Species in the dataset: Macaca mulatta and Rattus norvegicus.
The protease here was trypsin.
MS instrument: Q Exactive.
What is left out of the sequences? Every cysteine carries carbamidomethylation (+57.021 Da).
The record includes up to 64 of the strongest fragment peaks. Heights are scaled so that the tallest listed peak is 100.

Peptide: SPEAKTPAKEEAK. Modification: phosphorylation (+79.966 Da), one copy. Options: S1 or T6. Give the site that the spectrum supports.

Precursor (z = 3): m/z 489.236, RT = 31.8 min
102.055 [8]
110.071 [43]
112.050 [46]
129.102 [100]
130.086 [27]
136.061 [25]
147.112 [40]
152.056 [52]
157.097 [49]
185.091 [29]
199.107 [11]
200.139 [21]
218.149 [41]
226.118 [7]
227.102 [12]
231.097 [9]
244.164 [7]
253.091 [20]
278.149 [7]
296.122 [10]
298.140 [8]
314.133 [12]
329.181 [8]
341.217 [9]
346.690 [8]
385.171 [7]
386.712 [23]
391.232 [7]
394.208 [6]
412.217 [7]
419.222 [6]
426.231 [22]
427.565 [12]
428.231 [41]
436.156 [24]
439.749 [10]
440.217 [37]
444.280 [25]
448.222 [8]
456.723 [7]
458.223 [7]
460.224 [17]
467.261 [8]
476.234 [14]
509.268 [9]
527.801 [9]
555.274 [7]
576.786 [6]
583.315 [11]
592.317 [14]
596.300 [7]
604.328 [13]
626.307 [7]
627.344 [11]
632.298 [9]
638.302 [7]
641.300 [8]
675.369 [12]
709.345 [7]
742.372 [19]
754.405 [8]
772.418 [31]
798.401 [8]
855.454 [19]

What is seen for b2 at 185.091, b3 at 314.133 and y11^2 at 641.300 fits T6 and does not fit S1. SPEAKT[Phospho]PAKEEAK, modified at T6.

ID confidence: secure
Fragment ions: 102.055 is imm E | 129.102 is y1-H2O | 130.086 is y1-NH3 | 147.112 is y1 | 157.097 is a2 | 185.091 is b2 | 200.139 is y2-H2O | 218.149 is y2 | 296.122 is b3-H2O | 298.140 is int(PEA) | 314.133 is b3 | 329.181 is y3-H2O | 385.171 is b4 | 386.712 is y7^2 | 426.231 is int(PEAK) | 428.231 is y8-H3PO4^2 | 458.223 is y4-H2O | 460.224 is y12^3 | 476.234 is y4 | 527.801 is y10-H3PO4^2 | 555.274 is int(PAKEE) | 576.786 is y10^2 | 592.317 is y11-H3PO4^2 | 596.300 is b6-H3PO4 | 604.328 is y5 | 632.298 is y11-H2O^2 | 641.300 is y11^2 | 675.369 is y6 | 754.405 is y7-H2O | 772.418 is y7 | 855.454 is y8-H3PO4